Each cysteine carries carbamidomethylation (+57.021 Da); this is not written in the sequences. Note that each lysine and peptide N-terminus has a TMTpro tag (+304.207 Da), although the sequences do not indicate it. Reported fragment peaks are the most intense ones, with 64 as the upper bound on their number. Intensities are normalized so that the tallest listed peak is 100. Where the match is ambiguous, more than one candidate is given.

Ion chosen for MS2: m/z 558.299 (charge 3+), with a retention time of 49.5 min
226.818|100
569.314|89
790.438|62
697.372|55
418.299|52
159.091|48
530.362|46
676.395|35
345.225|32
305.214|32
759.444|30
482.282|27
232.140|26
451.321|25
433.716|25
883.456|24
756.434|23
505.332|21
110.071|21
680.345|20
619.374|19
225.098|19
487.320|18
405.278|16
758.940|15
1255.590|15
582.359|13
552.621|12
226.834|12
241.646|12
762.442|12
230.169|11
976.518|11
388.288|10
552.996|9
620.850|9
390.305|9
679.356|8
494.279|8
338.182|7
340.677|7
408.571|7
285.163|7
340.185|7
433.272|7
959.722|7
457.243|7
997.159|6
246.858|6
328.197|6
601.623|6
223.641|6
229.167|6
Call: ISNGNWQSHIGR
Certainty: near certain, 99%
Lower-ranked matches: -
Modifications: only the fixed ones
Intensity explained: 66%
Bonds covered: 10 of 11
Residues whose order the peaks leave open: G11-R12
Identified fragments: Imm-H (110.071); Imm-W (159.091); SH internal (225.098); y2 (232.140); y4(2+) (241.646); y5(2+) (285.163); cleaved tag (305.214); y3-NH3 (328.197); SHI internal (338.182); y6-H2O(2+) (340.185); y6-NH3(2+) (340.677); y3 (345.225); a1 (390.305); b1 (418.299); y7-NH3(2+) (433.716); y4 (482.282); b2-H2O (487.320); b2 (505.332); parent-NH3(3+) (552.621); y5 (569.314); b3 (619.374); b4 (676.395); y6-H2O (679.356); y6-NH3 (680.345); y6 (697.372); a5 (762.442); b5 (790.438); y7 (883.456); b6 (976.518); y11 (1255.590)

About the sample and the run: Proteolysis: trypsin. Instrument used: Orbitrap Fusion Lumos.